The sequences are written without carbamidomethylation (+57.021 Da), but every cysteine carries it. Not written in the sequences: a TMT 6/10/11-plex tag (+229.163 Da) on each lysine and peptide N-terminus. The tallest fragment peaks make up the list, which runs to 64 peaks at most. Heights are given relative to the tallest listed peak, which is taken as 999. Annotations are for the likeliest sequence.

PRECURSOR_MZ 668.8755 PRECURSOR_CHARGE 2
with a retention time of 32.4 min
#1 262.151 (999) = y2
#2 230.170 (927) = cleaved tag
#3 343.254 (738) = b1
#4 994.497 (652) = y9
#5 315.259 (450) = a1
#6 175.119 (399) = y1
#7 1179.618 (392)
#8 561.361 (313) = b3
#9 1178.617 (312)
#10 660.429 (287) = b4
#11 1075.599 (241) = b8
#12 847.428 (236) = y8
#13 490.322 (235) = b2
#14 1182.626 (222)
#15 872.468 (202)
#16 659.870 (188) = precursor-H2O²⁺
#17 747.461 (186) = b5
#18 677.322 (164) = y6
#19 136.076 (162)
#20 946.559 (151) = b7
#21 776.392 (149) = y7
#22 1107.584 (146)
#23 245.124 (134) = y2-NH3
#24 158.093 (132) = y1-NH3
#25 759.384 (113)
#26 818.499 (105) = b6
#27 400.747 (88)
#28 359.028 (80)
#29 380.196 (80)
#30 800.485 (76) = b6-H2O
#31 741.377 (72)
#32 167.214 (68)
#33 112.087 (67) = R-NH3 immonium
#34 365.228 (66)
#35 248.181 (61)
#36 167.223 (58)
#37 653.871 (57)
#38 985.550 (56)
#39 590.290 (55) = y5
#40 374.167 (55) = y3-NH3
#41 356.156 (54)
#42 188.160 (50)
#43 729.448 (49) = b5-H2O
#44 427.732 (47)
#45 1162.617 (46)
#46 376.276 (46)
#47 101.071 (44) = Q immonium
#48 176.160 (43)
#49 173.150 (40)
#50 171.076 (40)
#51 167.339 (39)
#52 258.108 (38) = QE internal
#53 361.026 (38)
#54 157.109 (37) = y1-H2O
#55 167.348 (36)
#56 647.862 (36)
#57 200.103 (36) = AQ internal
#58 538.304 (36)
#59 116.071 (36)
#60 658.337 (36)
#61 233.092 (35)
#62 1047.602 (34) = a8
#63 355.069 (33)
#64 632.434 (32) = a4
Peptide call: IFAVSAQESR (near certain)
Mods: only the fixed ones | Molecular formula: C56[13C]4H98N15[15N]O18 | Monoisotopic mass: 1335.7350 Da | Matched intensity: 71% | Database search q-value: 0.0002 | Precursor neutral mass: 1335.736 Da | Residues whose order the peaks leave open: none

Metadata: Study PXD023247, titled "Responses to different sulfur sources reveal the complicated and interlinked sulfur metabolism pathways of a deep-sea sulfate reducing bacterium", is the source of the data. The sample material stems from Oceanidesulfovibrio marinus. Digestion of the proteins employed trypsin. Note that the data were acquired on Q Exactive Plus with HCD fragmentation.